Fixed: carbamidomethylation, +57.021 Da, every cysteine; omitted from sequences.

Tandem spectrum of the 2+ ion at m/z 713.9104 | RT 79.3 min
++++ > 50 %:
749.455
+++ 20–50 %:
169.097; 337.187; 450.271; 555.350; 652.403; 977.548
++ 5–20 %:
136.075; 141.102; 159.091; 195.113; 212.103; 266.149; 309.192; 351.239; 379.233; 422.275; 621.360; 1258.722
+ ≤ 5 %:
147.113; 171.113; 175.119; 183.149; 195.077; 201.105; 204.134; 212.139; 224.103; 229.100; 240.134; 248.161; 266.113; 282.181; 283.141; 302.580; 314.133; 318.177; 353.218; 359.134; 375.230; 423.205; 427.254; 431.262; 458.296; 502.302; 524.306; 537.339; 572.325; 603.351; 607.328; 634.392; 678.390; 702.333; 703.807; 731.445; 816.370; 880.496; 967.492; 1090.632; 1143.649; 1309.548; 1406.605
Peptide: APPAIPMPPPPLTK
Probability: 99%
Alternatives: none
Share of listed intensity explained: 81%; Backbone bonds with an ion: 12 of 13; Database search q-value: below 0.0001; Protein: Omega-amidase NIT2 (KK1_047234, A0A151QPD7)
Peak labels: 141.10 [a2] | 147.11 [y1] | 169.10 [b2] | 195.11 [int(PP)] | 201.11 [int(PM-CO)] | 229.10 [int(PM)] | 248.16 [y2] | 266.15 [b3] | 282.18 [int(PAI)] | 309.19 [a4] | 337.19 [b4] | 375.23 [y7++] | 379.23 [int(PPAI)] | 422.28 [a5] | 423.21 [int(PMPP)] | 450.27 [b5] | 458.30 [y4] | 502.30 [int(PPPPL)] | 537.34 [y5-H2O] | 555.35 [y5] | 603.35 [int(PPPPLT)] | 607.33 [int(PPAIPM)] | 634.39 [y6-H2O] | 652.40 [y6] | 678.39 [y13++] | 731.45 [y7-H2O] | 749.46 [y7] | 880.50 [y8] | 977.55 [y9] | 1090.63 [y10] | 1143.65 [y11-H2O] | 1258.72 [y12]

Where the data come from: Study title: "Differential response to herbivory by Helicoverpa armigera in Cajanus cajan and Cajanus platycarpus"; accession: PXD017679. The analysed material came from Cajanus cajan. Sample conditions: material: leaf. Peptides were generated by digestion with trypsin. MS used: Q Exactive HF.